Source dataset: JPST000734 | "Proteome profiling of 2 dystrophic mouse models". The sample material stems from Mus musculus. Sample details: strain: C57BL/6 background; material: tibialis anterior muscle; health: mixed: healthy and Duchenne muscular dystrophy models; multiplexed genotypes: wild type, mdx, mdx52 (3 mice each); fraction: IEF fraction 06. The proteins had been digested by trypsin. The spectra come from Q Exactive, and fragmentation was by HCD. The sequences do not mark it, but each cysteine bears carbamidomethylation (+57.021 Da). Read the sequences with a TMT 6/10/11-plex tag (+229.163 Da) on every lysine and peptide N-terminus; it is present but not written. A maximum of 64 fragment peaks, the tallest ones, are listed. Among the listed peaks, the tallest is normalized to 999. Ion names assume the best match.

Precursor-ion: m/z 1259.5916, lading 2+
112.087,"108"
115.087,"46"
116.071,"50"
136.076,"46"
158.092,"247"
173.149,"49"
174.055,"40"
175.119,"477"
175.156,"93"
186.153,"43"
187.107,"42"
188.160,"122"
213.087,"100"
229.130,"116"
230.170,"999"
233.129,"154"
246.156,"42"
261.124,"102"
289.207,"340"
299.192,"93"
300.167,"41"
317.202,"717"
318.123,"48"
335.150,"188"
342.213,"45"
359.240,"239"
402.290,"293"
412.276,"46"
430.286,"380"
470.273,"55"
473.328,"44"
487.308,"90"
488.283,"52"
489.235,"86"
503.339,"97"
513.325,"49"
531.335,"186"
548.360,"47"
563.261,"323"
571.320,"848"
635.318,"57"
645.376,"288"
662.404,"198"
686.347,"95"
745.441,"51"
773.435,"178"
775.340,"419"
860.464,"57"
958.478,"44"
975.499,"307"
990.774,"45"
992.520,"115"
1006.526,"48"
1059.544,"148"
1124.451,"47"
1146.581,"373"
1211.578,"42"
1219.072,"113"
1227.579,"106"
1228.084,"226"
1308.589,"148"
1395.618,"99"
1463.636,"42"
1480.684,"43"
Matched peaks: y1+ +R (175.119), y2+ +A (246.156), y3+ +L (359.240), y4+ +E (488.283), y5+ +M(ox) (635.318), b1+ +S (317.202), b2+ +L (430.286), b3+ +T (531.335), b4+ +N (645.376), b5+ +Q (773.435), b6+ +S (860.464), b7+ +D (975.499), b9+ +W(diox)D (1308.589), b10+ +S (1395.618), y1-NH3+ (158.092), y2-NH3+ (229.130), y3-NH3+ (342.213), y4-H2O+ (470.273), y5-CH4SO+ (571.320), y6-CH4SO+ (686.347), y9-CH4SO+ (1059.544), y10-CH4SO+ (1146.581), b2-H2O+ (412.276), b3-H2O+ (513.325), a1+ (289.207), a2+ (402.290), a3+ (503.339), a5+ (745.441), p-CH4SO++ (1227.579), int. PY-CO (233.129), int. PY (261.124), int. PYLD (489.235), imm(R-NH3) (112.087), imm(Y) (136.076), cleaved tag (230.170), p-CH4SO++ M+1 (1228.084)
Sequence: SLTNQSDW(diox)DSPYLDM(ox)ELAR
Confidence: probable
Runners-up: n/a
Mods: dioxidation on W8 and oxidation on M15; Theoretical neutral mass: 2517.1532 Da; Mass error: +6.1 ppm; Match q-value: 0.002; From protein: Synaptopodin 2-like protein (Synpo2l, Q8BWB1); Residues: 342-360; Organism: Mus musculus; Measured neutral mass: 2517.169 Da; Residues the ladder does not order: W8-D9, P11-D14